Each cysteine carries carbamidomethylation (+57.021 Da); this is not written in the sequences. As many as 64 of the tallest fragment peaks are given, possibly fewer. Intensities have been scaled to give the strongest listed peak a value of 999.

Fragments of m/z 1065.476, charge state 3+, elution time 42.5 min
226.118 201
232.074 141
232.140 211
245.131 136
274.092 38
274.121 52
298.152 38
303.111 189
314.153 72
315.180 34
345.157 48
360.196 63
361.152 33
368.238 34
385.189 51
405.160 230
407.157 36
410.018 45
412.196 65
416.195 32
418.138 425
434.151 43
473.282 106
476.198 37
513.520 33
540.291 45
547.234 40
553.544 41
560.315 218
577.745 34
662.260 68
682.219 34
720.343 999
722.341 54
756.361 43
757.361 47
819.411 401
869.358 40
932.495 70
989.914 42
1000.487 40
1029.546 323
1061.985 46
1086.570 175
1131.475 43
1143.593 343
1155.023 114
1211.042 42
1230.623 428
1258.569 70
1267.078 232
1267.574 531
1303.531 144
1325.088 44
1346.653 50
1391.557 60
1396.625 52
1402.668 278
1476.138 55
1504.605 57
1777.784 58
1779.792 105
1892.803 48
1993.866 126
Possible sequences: {"MLCAADPQWKTDSCQGDSGGPLVCSLQGR": 0.99}
Chemical formula: C130H208N40O46S4 | Calculated mass: 3193.4049 Da | Intensity explained: 82% | Source protein: Urokinase-type plasminogen activator (PLAU, P00749) | Organism: Homo sapiens
Interpreted peaks: internal-PQ 226.118 | internal-CA 232.074 | y2 232.140 | b2 245.131 | internal-LC 274.121 | internal-CAA 303.111 | internal-WK 315.180 | internal-LCA 345.157 | y3 360.196 | internal-CSL 361.152 | b3 405.160 | internal-PQW 412.196 | internal-LCAA 416.195 | internal-CAAD 418.138 | y4 473.282 | b4 476.198 | internal-PQWK 540.291 | b5 547.234 | y5 560.315 | b6 662.260 | y6 720.343 | internal-PQWKTD 756.361 | y15-NH3(2+) 757.361 | y7 819.411 | b8-H2O 869.358 | y8 932.495 | y9 1029.546 | y10 1086.570 | y11 1143.593 | y12 1230.623 | y23-NH3(2+) 1258.569 | y23(2+) 1267.078 | y23(2+) iso1 1267.574 | y14 1402.668 | y17 1777.784 | y18 1892.803 | y19 1993.866

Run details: The sample is from Homo sapiens. The sample: strain: MDA-MB-231; material: conditioned medium (secretome); method: SILAC, Q Exactive. Enzymatic digestion was performed using trypsin. The fragments were produced by HCD.